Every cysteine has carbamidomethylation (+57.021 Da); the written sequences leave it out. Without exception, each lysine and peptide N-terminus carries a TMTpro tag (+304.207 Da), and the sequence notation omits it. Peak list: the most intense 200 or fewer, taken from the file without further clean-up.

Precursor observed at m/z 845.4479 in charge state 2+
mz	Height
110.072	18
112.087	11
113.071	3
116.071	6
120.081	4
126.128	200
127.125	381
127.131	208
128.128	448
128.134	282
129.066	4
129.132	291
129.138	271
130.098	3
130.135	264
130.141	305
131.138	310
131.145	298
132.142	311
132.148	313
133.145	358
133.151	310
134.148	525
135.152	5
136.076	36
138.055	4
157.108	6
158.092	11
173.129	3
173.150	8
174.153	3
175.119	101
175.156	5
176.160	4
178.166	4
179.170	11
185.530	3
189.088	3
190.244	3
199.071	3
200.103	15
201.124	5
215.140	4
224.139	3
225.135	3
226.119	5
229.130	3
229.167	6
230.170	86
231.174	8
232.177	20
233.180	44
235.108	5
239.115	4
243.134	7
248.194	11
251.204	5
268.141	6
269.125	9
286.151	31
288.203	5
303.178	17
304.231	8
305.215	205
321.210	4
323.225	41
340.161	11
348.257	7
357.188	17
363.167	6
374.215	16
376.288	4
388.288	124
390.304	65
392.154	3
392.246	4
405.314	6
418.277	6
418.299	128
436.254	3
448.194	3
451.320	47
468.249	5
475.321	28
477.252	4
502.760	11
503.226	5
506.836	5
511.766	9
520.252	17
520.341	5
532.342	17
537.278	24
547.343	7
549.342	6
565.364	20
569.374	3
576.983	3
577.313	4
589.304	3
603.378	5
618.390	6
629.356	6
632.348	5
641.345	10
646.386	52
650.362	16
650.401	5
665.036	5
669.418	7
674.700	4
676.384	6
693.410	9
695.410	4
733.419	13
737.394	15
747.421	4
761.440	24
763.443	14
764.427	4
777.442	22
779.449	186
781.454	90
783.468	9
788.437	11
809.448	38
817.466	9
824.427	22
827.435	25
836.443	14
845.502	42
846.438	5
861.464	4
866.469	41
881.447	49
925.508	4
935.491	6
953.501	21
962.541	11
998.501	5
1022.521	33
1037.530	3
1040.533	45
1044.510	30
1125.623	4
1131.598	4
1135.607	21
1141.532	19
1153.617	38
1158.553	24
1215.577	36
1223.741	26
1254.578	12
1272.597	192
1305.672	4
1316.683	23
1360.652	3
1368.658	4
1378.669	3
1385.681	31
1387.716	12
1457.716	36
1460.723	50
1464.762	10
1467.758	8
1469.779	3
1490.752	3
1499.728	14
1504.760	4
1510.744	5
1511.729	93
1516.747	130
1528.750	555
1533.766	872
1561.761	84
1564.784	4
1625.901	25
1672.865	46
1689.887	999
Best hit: LGGNYGSSIYAQR (near certain)
Modified residues: only the fixed ones
Molecular formula: C68[13C]7H117N19[15N]2O23
Mass error: +0.3 ppm
Bond coverage: 12 of 12
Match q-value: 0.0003
Taxon: Python bivittatus
Neutral mass: 1688.881 Da
Order not shown by the fragments: none
Identified fragments: 112.087 [Imm-R-NH3]; 126.128 [reporter]; 127.125 [reporter]; 127.131 [reporter]; 128.128 [reporter]; 128.134 [reporter]; 129.132 [reporter]; 129.138 [reporter]; 130.135 [reporter]; 130.141 [reporter]; 131.138 [reporter]; 131.145 [reporter]; 132.142 [reporter]; 132.148 [reporter]; 133.145 [reporter]; 133.151 [reporter]; 134.148 [reporter]; 135.152 [reporter]; 136.076 [Imm-Y]; 157.108 [y1-H2O]; 158.092 [y1-NH3]; 175.119 [y1]; 286.151 [y2-NH3]; 303.178 [y2]; 305.215 [whole tag]; 357.188 [y3-NH3]; 363.167 [int(YAQ)]; 374.215 [y3]; 390.304 [a1]; 392.154 [int(GGNY)]; 418.299 [b1]; 475.321 [b2]; 520.252 [y4-NH3]; 532.342 [b3]; 537.278 [y4]; 618.390 [a4]; 629.356 [b4-NH3]; 646.386 [b4]; 650.362 [y5]; 737.394 [y6]; 781.454 [a5]; 809.448 [b5]; 824.427 [y7]; 836.443 [precursor-H2O²⁺]; 866.469 [b6]; 881.447 [y8]; 925.508 [a7]; 935.491 [b7-H2O]; 953.501 [b7]; 1022.521 [b8-H2O]; 1040.533 [b8]; 1044.510 [y9]; 1125.623 [a9]; 1135.607 [b9-H2O]; 1141.532 [y10-NH3]; 1153.617 [b9]; 1158.553 [y10]; 1215.577 [y11]; 1254.578 [y12-H2O]; 1272.597 [y12]; 1316.683 [b10]; 1387.716 [b11]; 1689.887 [precursor]

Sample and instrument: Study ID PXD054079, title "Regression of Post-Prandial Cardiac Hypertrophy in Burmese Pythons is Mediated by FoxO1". The sample derives from Python bivittatus. The peptides come from proteins digested with trypsin. Which instrument? Q Exactive HF-X. Charge deconvolution was applied to those fragments whose charge was readable.